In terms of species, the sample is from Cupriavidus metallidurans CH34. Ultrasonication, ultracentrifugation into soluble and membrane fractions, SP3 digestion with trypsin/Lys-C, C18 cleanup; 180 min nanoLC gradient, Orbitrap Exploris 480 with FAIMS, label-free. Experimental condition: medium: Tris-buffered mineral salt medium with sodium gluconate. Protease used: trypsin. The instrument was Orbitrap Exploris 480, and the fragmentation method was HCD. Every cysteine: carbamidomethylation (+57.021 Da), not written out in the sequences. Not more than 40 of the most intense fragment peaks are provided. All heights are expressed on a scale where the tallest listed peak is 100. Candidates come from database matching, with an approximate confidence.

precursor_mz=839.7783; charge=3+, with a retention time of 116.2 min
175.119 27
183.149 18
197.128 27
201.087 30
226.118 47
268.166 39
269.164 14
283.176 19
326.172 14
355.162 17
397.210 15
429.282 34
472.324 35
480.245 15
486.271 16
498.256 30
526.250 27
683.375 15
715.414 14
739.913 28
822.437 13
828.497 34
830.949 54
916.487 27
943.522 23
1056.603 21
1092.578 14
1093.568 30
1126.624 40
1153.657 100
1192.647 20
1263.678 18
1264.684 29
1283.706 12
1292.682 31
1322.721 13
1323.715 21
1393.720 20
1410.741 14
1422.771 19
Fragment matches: {"y1": 175.119, "y9": 916.487, "y11": 1126.624, "y15": 1422.771}
ID: NAPVPAETMALPAGAPLGAVQVDTAR 60%
Precursor neutral mass: 2516.313 Da